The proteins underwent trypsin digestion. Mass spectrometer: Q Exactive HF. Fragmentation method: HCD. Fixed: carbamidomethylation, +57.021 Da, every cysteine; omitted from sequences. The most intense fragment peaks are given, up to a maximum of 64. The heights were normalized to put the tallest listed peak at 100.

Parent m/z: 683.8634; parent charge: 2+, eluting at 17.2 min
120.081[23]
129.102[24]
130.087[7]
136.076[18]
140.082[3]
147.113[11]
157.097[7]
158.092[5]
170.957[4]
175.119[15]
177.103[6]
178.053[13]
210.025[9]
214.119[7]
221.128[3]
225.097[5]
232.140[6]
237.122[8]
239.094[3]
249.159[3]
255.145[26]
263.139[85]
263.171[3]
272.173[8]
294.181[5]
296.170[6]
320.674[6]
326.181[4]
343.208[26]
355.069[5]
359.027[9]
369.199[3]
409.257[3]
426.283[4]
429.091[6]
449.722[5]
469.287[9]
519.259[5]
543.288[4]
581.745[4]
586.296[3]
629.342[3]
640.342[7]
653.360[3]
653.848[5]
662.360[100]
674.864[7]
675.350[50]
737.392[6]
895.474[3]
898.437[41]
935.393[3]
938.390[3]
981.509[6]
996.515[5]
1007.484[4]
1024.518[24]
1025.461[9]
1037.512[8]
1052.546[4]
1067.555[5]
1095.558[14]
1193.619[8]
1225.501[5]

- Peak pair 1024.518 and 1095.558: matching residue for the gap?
  Observed 71.040, residue mass 71.037, matched to alanine (A).

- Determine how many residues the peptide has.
  Residue count: 13.

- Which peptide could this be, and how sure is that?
  (+43.01)-LGVRPSQGGEAPR
How sure: 85%
Runners-up: none found

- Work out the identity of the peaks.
  prec-NH3(2+)	675.35
y9	898.44
y3	343.21
y2-NH3	255.15
a1	129.10
b10	1024.52
y1	175.12
b11	1095.56
b4	469.29
y2	272.17
y10-NH3	1037.51
b2	214.12
prec-H2O(2+)	674.86
b1	157.10
y10-NH3(2+)	519.26
y9(2+)	449.72
y1-NH3	158.09
a11	1067.56
b10-NH3	1007.48
y3-NH3	326.18
b9	895.47
y6	586.30